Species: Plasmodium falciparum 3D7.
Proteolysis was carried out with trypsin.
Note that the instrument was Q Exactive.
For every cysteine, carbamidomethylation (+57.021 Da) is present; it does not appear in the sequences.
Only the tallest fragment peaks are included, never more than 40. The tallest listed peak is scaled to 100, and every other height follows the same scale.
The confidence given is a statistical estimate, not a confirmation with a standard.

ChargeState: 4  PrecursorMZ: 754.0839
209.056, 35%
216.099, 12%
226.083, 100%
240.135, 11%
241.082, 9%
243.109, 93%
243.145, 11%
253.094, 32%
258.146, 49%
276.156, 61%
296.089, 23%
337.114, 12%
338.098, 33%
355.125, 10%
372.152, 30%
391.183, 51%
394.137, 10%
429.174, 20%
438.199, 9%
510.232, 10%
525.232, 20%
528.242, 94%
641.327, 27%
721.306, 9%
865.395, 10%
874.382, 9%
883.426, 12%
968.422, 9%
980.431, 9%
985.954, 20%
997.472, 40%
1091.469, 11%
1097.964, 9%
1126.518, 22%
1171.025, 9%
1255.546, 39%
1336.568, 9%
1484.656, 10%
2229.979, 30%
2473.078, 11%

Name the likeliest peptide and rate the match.
1. NQEGINECVNKENTQEENQNIHDEK | 99%

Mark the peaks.
| m/z | ion |
|---|---|
| 216.099 | internal NT |
| 226.083 | b(2)-NH3 |
| 243.109 | b(2) |
| 243.145 | internal NK |
| 253.094 | internal HD |
| 258.146 | y(2)-H2O |
| 276.156 | y(2) |
| 355.125 | b(3)-NH3 |
| 372.152 | b(3) |
| 391.183 | y(3) |
| 429.174 | b(4) |
| 510.232 | y(4)-H2O |
| 525.232 | b(5)-NH3 |
| 528.242 | y(4) |
| 641.327 | y(5) |
| 883.426 | y(7) |
| 997.472 | y(8) |
| 1126.518 | y(9) |
| 1255.546 | y(10) |
| 1484.656 | y(12) |